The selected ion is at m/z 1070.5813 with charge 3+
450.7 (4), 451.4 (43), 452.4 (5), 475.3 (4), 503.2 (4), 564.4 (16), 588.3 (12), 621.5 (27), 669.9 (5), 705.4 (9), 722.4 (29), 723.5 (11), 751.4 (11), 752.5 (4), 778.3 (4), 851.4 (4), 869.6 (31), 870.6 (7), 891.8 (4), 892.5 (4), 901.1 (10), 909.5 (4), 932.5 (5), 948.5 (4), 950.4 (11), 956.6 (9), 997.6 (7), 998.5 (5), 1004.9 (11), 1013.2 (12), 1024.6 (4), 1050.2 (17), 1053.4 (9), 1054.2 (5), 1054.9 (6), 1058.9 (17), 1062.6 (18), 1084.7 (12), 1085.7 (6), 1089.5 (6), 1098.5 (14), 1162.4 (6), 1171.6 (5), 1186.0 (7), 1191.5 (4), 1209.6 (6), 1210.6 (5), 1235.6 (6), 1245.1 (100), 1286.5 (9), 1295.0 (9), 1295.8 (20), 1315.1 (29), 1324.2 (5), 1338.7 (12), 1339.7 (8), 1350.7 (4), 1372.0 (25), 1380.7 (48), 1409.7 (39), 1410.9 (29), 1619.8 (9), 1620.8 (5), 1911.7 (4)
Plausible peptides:
1) [TMTpro]-GIIYGTDGQEAPIYELTSQFTGLK[TMTpro]: near certain
Modifications: a TMTpro tag on the N-terminus and a TMTpro tag on K24; Formula: C134[13C]14H231N29[15N]4O45; Calculated monoisotopic mass: 3208.7153 Da; Share of listed intensity explained: 70%; Cleavages seen: 18 of 23; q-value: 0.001; From protein: Caspase-8 (CASP8, Q14790); Observed mass: 3208.722 Da; Order taken from the database: G1-I2, G5-T6, G8-Q9, P12-I13, Y14-E15
Explained peaks: y1 (451.4); y1 M+1 (452.4); b2 (475.3); y2 (564.4); b3 (588.3); y3 (621.5); y4 (722.4); y4 M+1 (723.5); b4 (751.4); b4 M+1 (752.5); y5 (869.6); y5 M+1 (870.6); y13++ (901.1); b6 (909.5); b15++ (956.6); y6 (997.6); y6 M+1 (998.5); b16++ (1013.2); b7 (1024.6); y7 (1084.7); y7 M+1 (1085.7); b19-H2O++ (1162.4); b9 (1209.6); b9 M+1 (1210.6); b20-H2O++ (1235.6); b20++ (1245.1); b21++ (1295.0); b22-H2O++ or b22-NH3++ (1315.1); b10 (1338.7); b10 M+1 (1339.7); b23++ (1380.7); b11 (1409.7); b11 M+1 (1410.9); b13 (1619.8); b13 M+1 (1620.8)

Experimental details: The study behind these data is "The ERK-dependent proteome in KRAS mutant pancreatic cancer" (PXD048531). The material is from Homo sapiens. Sample conditions: material: cultured cells; health: pancreatic ductal adenocarcinoma (KRAS mutant); extract: total peptides (global proteome); multiplexed conditions: SCH772984 1 uM vs vehicle (DMSO), 1 h and 24 h; fraction: 15. Enzyme: trypsin. How were the spectra acquired? On Orbitrap Fusion Lumos, using CID. Fragment m/z values are accurate only to about 0.5.